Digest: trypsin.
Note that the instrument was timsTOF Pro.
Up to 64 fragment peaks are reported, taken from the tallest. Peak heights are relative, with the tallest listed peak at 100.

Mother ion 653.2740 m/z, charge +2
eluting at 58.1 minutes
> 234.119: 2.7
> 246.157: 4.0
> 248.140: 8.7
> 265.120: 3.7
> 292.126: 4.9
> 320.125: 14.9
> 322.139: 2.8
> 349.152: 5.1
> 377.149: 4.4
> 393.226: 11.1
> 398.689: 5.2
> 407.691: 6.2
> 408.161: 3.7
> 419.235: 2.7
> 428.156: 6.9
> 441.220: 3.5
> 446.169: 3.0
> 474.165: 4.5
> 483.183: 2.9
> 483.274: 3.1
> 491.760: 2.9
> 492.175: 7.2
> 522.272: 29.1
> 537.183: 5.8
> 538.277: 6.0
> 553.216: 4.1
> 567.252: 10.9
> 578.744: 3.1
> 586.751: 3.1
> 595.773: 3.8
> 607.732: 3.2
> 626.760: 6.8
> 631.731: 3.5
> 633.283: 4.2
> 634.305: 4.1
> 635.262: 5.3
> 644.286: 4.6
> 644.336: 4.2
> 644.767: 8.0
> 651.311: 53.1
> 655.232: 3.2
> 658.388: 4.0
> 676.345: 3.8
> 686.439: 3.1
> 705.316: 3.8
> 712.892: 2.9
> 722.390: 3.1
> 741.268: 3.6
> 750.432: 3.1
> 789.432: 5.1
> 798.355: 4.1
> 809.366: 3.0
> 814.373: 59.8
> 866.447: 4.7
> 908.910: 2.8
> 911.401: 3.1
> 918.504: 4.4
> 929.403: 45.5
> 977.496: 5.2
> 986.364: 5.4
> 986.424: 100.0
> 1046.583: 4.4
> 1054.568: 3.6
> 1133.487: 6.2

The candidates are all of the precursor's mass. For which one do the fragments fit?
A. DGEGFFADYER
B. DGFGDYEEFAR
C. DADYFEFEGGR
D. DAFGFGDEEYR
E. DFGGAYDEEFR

Result: B, DGFGDYEEFAR. Counting the matched b and y ions gives 2 for A, 14 for B, 1 for C, 0 for D and 4 for E.

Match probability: 99%
Fragment annotation:
246.157  y2
292.126  a3
320.125  b3
349.152  a4
377.149  b4
393.226  y3
398.689  y6-H2O++
407.691  y6++
474.165  b5-H2O
492.175  b5
522.272  y4
537.183  internal-DYEE
567.252  y9++
586.751  y10-H2O++
644.767  parent-NH3++
651.311  y5
655.232  b6
814.373  y6
911.401  y7-H2O
929.403  y7
986.424  y8
1133.487  y9